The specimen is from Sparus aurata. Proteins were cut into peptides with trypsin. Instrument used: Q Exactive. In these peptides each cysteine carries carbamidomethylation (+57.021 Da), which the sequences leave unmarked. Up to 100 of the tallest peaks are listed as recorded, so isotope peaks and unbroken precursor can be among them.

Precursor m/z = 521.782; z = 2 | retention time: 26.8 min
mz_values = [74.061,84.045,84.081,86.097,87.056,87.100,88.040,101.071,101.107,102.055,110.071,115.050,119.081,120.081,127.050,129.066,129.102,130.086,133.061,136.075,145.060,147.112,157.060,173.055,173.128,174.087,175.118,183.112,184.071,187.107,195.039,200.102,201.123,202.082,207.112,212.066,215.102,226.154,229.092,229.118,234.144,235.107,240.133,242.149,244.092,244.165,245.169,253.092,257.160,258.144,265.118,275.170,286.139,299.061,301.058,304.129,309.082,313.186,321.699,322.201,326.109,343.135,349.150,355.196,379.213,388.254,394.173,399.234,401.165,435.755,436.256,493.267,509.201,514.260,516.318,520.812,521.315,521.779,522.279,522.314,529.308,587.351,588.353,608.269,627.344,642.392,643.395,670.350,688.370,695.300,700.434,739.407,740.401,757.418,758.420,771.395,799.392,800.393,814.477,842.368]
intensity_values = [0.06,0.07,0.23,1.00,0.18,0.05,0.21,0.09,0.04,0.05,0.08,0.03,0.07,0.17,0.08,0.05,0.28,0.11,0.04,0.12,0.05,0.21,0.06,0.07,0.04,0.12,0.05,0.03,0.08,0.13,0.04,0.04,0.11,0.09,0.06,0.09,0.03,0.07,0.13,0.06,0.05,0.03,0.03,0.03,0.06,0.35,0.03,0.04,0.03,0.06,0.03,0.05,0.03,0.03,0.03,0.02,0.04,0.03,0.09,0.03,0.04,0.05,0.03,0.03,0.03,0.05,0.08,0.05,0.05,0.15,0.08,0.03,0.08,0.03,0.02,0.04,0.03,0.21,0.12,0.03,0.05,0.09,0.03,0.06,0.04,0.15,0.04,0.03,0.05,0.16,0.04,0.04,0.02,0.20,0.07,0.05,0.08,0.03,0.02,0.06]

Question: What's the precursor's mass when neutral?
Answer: First m/z − 1.00728, then × 2: 1041.549 Da.

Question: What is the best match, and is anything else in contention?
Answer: GDIDIREPK (confidence 99%)

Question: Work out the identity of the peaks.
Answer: 86.097 [imm L/I], 244.165 [y2], 129.102 [y1-H2O], 84.081 [imm K-NH3], 147.112 [y1], 88.040 [imm D], 521.779 [precursor 2+], 757.418 [y6], 435.755 [y7 2+], 642.392 [y5], 522.279 [precursor 2+ 13C], 130.086 [y1-NH3], 321.699 [y5 2+], 799.392 [b7], 436.256 [y7 2+ 13C], 173.055 [b2], 758.420 [y6 13C], 226.154 [y2-H2O], 84.045 [imm E-H2O], 258.144 [a3], 771.395 [a7], 529.308 [y4], 399.234 [IRE internal], 102.055 [imm E], 145.060 [a2], 401.165 [b4], 87.100 [imm L/I 13C], 643.395 [y5 13C], 739.407 [y6-H2O], 101.107 [imm K], 245.169 [y2 13C], 670.350 [b6], 800.393 [b7 13C], 313.186 [y5-NH3 2+], 286.139 [b3], 322.201 [y5 2+ 13C], 355.196 [y3-H2O], 493.267 [y8 2+], 514.260 [DIRE internal], 379.213 [y6 2+]

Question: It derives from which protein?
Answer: AHNAK nucleoprotein (AHNAK, A0A671VWS5), residues 5423 to 5431.

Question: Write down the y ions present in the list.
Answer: y1, y2, y4, y5, y6, y7 and y8.

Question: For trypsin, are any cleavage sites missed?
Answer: n = 1; after R6.

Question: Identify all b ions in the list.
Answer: b2, b3, b4, b6 and b7.